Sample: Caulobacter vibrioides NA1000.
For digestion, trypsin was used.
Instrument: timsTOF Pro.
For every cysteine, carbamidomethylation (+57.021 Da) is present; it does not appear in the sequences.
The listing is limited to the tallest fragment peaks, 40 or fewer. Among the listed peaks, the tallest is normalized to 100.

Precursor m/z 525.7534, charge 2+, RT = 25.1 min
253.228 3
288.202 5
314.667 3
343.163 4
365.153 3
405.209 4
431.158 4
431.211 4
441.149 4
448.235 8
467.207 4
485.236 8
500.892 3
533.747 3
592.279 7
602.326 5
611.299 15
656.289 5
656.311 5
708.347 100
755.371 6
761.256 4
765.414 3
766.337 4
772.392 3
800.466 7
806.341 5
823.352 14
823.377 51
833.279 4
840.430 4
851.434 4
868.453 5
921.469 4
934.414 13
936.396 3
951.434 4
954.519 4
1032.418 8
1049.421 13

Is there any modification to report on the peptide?
None.

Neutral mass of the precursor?
1049.492 Da, obtained as 2 × (m/z − 1.00728).

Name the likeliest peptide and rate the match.
  VQDPYCLR, very high, 99%

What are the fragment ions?
- 288.20: y2
- 343.16: b3
- 431.21: y3-17
- 448.24: y3
- 611.30: y4
- 708.35: y5
- 806.34: y6-17
- 823.38: y6
- 934.41: y7-17
- 951.43: y7